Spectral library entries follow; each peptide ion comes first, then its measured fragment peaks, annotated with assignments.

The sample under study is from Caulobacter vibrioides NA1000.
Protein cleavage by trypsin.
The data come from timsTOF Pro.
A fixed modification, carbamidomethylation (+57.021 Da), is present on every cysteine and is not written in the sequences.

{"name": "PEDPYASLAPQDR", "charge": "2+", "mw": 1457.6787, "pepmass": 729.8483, "mz_array": [1458.683, 342.129, 515.256, 786.411, 586.294, 616.801, 699.379, 602.246, 975.508, 857.445, 1117.558, 342.141, 1020.521, 575.320, 1076.555, 227.103, 498.228, 918.493, 688.405, 1117.569, 943.432, 713.868, 1233.602, 470.223, 600.293, 575.302, 873.368, 645.290, 1232.602, 413.172, 574.253, 228.100, 674.291, 604.237, 718.342, 401.192, 261.121, 585.295, 538.785, 720.831, 637.812, 628.289, 628.808, 584.235, 588.300, 439.179, 499.245, 474.271, 1021.503, 673.289, 707.354, 957.501, 574.245, 691.245, 355.194, 572.292, 688.380, 708.302, 762.314, 411.165, 545.263, 345.222, 505.193, 603.308], "intensity_array": [100, 40, 29, 28, 19, 14, 13, 12, 12, 11, 11, 11, 10, 10, 9, 9, 8, 8, 8, 7, 7, 7, 6, 6, 6, 6, 6, 5, 5, 5, 5, 5, 5, 5, 5, 4, 4, 4, 4, 4, 4, 4, 4, 4, 3, 3, 3, 3, 3, 3, 3, 3, 3, 3, 3, 3, 3, 3, 3, 3, 3, 3, 3, 3], "annotation": ["precursor", "b3", "y4", "y7", "y5", "y11^2", "y6", "b5", "", "y8", "", "", "y9", "", "", "b2", "y4-17", "", "", "y10", "", "", "y11 13C", "", "", "", "", "a6", "y11", "", "a5", "", "", "", "", "", "", "", "", "precursor-18^2", "", "", "", "b5-18", "", "b4", "", "", "", "b6", "", "", "", "", "", "", "", "", "", "", "", "", "int EDPY", ""]}
Est. probability: 0.99

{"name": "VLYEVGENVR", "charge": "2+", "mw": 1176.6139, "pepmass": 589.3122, "mz_array": [574.296, 673.362, 965.466, 1178.651, 802.408, 803.398, 803.421, 388.229, 783.387, 483.243, 1078.550, 293.110, 371.208, 272.168, 406.201, 518.269, 1078.581, 581.808, 505.267, 768.337, 476.259, 551.253, 260.147, 772.333, 646.365, 372.192, 233.167, 505.681, 719.404, 730.426, 484.275, 539.779, 542.294, 517.288, 665.373, 581.776, 201.121, 521.322, 332.198, 273.119, 572.304, 212.105, 541.229, 639.303, 605.316, 400.183, 552.219, 610.290, 656.333, 560.249, 784.358, 560.271, 743.361, 842.752, 859.467, 460.239, 577.327, 523.215, 441.267, 470.226, 581.298, 507.270, 639.407, 677.351], "intensity_array": [100, 91, 77, 44, 33, 22, 17, 14, 9, 9, 7, 7, 6, 6, 6, 6, 5, 5, 5, 5, 5, 4, 4, 4, 4, 3, 3, 3, 3, 3, 3, 3, 3, 3, 3, 3, 3, 3, 3, 3, 3, 3, 3, 3, 3, 3, 3, 3, 3, 2, 2, 2, 2, 2, 2, 2, 2, 2, 2, 2, 2, 2, 2, 2], "annotation": ["y5", "y6", "y8", "", "y7", "", "", "y3", "", "y8^2", "y9", "int YE", "y3-17", "", "", "", "", "", "b4", "", "", "", "", "", "", "", "", "", "", "", "", "y9^2", "", "", "", "", "", "", "", "", "", "", "", "", "", "int VGEN", "", "", "y6-17", "", "", "", "", "", "", "", "", "", "", "", "", "", "", ""]}
Est. probability: 0.99